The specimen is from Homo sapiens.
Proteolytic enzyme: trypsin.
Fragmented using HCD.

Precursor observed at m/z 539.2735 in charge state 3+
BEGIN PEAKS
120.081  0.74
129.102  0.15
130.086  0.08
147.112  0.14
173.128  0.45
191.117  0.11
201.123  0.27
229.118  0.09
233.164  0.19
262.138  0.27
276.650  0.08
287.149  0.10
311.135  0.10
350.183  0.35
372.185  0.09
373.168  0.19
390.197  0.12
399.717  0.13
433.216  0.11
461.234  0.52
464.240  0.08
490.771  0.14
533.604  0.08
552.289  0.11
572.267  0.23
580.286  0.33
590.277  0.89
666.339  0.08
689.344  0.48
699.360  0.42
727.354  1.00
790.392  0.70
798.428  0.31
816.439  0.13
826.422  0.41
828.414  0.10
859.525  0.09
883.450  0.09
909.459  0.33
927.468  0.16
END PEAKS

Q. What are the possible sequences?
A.
  FREFFVTVEAQDK, near certain, 99%

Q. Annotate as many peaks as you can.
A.
147.112 → y1
262.138 → y2
390.197 → y3
461.234 → y4
590.277 → y5
689.344 → y6
790.392 → y7
433.216 → b3
580.286 → b4
727.354 → b5
826.422 → b6
927.468 → b7
464.240 → b7^2
129.102 → y1-H2O
130.086 → y1-NH3
372.185 → y3-H2O
373.168 → y3-NH3
572.267 → y5-H2O
287.149 → b2-NH3
909.459 → b7-H2O
552.289 → a4
699.360 → a5
798.428 → a6
533.604 → parent-NH3^3
173.128 → internal VT-CO
201.123 → internal VT
229.118 → internal VE
120.081 → Imm-F

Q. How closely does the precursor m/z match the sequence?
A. The error is -3.4 ppm relative to the theoretical m/z of 539.2753.

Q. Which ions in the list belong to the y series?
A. y1, y2, y3, y4, y5, y6 and y7.

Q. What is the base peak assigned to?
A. Identity of m/z 727.354: b5 - the first 5 residues (FREFF), charge 1+.